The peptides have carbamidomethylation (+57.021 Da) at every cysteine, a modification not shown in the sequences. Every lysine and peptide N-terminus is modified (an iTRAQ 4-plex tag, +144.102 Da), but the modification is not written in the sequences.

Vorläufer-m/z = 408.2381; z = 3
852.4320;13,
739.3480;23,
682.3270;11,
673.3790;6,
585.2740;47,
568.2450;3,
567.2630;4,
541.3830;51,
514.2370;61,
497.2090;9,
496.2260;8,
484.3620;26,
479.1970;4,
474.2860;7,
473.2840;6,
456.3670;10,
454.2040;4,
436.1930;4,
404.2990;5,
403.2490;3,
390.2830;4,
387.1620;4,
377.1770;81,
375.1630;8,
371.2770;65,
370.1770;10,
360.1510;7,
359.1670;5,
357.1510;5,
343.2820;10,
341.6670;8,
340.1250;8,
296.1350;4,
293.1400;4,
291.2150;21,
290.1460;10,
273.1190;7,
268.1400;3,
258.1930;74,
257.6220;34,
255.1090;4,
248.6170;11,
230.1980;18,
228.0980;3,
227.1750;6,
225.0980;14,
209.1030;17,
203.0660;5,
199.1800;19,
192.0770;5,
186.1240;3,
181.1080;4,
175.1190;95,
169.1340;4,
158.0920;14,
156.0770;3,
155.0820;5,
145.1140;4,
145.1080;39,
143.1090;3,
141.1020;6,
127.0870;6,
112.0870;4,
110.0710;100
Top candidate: IILGPAHSDR
Probability: 99%
Chemical formula: C51[13C]3H91N16[15N]O15 | Share of listed intensity explained: 89% | Backbone bonds with an ion: 9 of 9 | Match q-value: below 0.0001 | Protein match: Cell adhesion molecule CEACAM10 (Ceacam10, Q61400) | Protein's organism: Mus musculus
Ions assigned: [(175.1190, "y1"), (290.1460, "y2"), (377.1770, "y3"), (514.2370, "y4"), (257.6220, "y4++"), (585.2740, "y5"), (293.1400, "y5++"), (682.3270, "y6"), (341.6670, "y6++"), (739.3480, "y7"), (370.1770, "y7++"), (852.4320, "y8"), (258.1930, "b1"), (371.2770, "b2"), (484.3620, "b3"), (541.3830, "b4"), (158.0920, "y1-NH3"), (273.1190, "y2-NH3"), (359.1670, "y3-H2O"), (360.1510, "y3-NH3"), (496.2260, "y4-H2O"), (497.2090, "y4-NH3"), (248.6170, "y4-H2O++"), (567.2630, "y5-H2O"), (568.2450, "y5-NH3"), (230.1980, "a1"), (343.2820, "a2"), (456.3670, "a3"), (127.0870, "internal GP-CO"), (155.0820, "internal GP"), (181.1080, "internal AH-CO"), (199.1800, "internal IL-CO"), (203.0660, "internal SD"), (209.1030, "internal AH"), (225.0980, "internal HS"), (227.1750, "internal IL"), (296.1350, "internal AHS"), (340.1250, "internal HSD"), (110.0710, "immonium H"), (112.0870, "immonium R-NH3"), (145.1080, "cleaved tag")]

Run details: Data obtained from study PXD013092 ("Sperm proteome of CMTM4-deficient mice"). This sample is of Mus musculus origin. Experimental condition: material: sperm; itraq mix: Cmtm4 knockout and wild type. The proteins were cleaved with trypsin. Acquisition instrument: Q Exactive.